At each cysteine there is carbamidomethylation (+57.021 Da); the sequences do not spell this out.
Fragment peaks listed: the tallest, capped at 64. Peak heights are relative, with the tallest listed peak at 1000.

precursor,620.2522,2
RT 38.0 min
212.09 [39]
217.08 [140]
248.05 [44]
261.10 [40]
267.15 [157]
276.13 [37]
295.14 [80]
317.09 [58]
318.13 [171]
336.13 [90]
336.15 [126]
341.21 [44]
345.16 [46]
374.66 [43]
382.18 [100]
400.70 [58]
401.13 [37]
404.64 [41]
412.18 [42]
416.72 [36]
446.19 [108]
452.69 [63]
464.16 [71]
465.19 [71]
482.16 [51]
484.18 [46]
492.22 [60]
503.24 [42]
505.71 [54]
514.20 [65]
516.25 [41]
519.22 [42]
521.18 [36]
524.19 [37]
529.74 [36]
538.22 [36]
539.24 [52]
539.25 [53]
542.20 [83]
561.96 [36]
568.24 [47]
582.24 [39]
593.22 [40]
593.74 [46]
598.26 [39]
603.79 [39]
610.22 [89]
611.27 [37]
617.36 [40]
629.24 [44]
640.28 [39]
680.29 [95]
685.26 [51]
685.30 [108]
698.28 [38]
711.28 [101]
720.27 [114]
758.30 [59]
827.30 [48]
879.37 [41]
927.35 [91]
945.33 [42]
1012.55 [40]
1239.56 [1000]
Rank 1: FFSCSFGATDT
P(correct): 0.99
Modified residues: only the fixed ones | Mass error: -1.2 ppm | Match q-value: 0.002 | From protein: Vitamin B12 receptor (CCNA_01826, A0A0H3C7I0) | Precursor neutral mass: 1238.490 Da | Specificity: one end was not made by the enzyme | Order taken from the database: F6-A8, T9-T11
Annotation:
y3: 336.15
y6: 611.27
b2: 295.14
b3: 382.18
b4: 542.20
b5: 629.24
y2-H2O: 217.08
y3-H2O: 318.13
y5-H2O: 446.19
y7-H2O: 680.29
y9-H2O: 927.35
b4-H2O: 524.19
b6-H2O: 758.30
a2: 267.15
internal FGA: 276.13

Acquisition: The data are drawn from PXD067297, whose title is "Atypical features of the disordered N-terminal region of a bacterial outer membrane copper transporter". The biological material was derived from Caulobacter vibrioides NA1000. The protein sample was treated with trypsin for digestion. Spectra were acquired on timsTOF Pro.